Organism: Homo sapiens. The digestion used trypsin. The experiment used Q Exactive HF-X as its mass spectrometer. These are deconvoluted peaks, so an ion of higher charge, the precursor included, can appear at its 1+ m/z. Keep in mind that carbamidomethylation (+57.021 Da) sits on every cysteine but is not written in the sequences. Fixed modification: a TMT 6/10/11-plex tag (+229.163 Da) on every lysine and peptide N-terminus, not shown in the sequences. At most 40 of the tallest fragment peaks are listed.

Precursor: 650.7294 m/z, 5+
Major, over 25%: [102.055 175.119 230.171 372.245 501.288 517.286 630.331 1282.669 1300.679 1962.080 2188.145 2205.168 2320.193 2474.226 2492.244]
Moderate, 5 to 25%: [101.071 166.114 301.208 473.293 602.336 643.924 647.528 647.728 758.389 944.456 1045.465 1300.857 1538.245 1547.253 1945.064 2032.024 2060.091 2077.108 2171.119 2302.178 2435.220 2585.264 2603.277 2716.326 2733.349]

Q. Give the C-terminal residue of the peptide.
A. It is arginine (R).

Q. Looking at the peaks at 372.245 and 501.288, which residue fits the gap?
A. That is a gap of 129.043, so it matches glutamate (E) (residue mass 129.043).

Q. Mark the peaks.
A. 101.071: Q immonium | 102.055: E immonium | 166.114: y2^2 | 175.119: y1 | 230.171: intact tag | 301.208: b1 | 372.245: b2 | 473.293: a3 | 501.288: b3 | 517.286: y4 | 602.336: a4 | 630.331: b4 | 758.389: b5 | 944.456: y9 | 1045.465: b8 | 1945.064: y14-17 | 1962.080: y14 | 2060.091: y15-17 | 2077.108: y15 | 2188.145: y16-17 | 2205.168: y16 | 2302.178: y17-18 | 2320.193: y17 | 2435.220: y18 | 2492.244: y19 | 2603.277: y20-17 | 2716.326: b20-17 | 2733.349: b20

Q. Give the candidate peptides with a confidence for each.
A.
1. AAEEQGDDQDSEKSKPAGSDGERR [0.99]

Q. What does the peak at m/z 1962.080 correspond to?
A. m/z 1962.080: y14, the last 14 residues (SEKSKPAGSDGERR), charge 1+.

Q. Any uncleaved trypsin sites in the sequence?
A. missed=2; after K13 and R23.